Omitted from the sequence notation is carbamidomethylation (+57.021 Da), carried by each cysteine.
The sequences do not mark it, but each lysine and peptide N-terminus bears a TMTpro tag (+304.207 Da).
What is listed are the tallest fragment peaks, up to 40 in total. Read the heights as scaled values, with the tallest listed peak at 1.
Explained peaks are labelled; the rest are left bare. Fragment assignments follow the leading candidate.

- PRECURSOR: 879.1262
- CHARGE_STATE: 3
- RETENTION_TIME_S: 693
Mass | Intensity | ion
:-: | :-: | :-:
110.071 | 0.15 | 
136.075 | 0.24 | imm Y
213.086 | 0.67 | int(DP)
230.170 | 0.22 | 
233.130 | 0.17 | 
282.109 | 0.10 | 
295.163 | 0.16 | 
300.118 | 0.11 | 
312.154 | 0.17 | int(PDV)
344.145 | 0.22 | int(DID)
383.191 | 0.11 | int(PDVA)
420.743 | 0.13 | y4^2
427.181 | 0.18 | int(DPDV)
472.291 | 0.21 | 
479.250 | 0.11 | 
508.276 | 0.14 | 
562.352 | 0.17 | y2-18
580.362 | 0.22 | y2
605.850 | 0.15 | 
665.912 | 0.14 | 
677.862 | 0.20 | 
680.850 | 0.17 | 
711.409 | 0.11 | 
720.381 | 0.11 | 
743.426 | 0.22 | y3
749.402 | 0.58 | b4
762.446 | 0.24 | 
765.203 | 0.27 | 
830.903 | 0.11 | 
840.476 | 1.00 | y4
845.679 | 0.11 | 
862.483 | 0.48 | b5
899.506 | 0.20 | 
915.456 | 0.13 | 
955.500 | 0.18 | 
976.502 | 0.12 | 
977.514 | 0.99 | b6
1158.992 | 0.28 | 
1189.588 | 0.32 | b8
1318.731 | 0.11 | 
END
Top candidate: DLTDIDPDVAYSSVPYEK
Confidence in the match: good
PTMs: only the fixed ones
Calculated monoisotopic mass: 2634.3562 Da
Explained intensity: 59%
Bonds covered: 7 of 17
Protein's organism: Homo sapiens
Termini: one end was not made by the enzyme
Residues whose order the peaks leave open: D1-D4, P7-D8, V9-V14, E17-K18

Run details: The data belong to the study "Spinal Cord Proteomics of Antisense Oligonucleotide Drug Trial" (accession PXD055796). This one is from Homo sapiens. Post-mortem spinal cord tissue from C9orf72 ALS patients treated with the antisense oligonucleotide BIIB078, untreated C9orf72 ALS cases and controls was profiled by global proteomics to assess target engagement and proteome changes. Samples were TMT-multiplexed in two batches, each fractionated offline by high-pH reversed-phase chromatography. Recorded for this sample: run type: fraction series; material: spinal cord tissue; extract: high-pH reversed-phase peptide fraction; fraction: 58. The peptides result from digestion with trypsin. Measured on Orbitrap Astral (HCD).